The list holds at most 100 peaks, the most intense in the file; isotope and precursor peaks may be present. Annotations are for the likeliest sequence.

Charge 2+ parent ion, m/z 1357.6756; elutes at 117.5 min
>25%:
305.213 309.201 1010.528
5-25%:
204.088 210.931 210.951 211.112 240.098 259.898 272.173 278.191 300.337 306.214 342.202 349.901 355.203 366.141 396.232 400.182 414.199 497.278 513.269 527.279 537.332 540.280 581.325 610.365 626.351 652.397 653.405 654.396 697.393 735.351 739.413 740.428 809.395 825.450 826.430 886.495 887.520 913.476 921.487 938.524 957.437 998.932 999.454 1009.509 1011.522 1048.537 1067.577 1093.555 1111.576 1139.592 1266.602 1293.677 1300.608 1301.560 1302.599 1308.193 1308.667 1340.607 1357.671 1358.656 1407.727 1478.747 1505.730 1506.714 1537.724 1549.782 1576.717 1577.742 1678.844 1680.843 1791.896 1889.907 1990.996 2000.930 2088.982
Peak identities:
ion	m/z
y2 +QR[Label:13C(6)]	309.201
y3 +S	396.232
y4 +T	497.278
y5 +L	610.365
y6 +E	739.413
y7 +S	826.430
y8 +S	913.476
y9 +P	1010.528
y10 +T	1111.576
y13 +NS[Phospho]L	1505.730
y14 +A	1576.717
y17 +LEA	1889.907
y19 +AQ	2088.982
b4	400.182
b5 +L	513.269
b6 +L	626.351
b7 +A	697.393
b8 +Q	825.450
b9 +L	938.524
b10 +E	1067.577
y7-NH3	809.395
y10-H2O	1093.555
y12-H3PO4	1293.677
y13-H3PO4	1407.727
y14-H3PO4	1478.747
y15-H3PO4	1549.782
y16-H3PO4	1678.844
y17-H3PO4	1791.896
y18-NH3	2000.930
y19-H3PO4	1990.996
b9-NH3	921.487
prec-H3PO4²⁺	1308.667
prec²⁺	1357.671
internal-DLL	342.202
internal-GQDL	414.199
y9 M+1	1011.522
Peptide: VGQDLLAQLEAANS[Phospho]LTPSSELTSQR[Label:13C(6)]
Confidence: tentative
Runners-up: VGQDLLAQLEAANSLT[Phospho]PSSELTSQR[Label:13C(6)] [tentative]
Precursor neutral mass: 2713.337 Da

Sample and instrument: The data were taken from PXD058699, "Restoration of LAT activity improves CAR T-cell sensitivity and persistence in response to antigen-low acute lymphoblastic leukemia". Species: Homo sapiens. The sample: strain: Jurkat (CD22BBz CAR clone) co-incubated with NALM6; material: cells; time: 15 min co-incubation; extract: phosphopeptides (TiO2 and Fe-NTA enrichment); fraction: high pH fraction 11. Enzyme: trypsin. The instrument in this experiment was Q Exactive HF-X; ions were fragmented by HCD.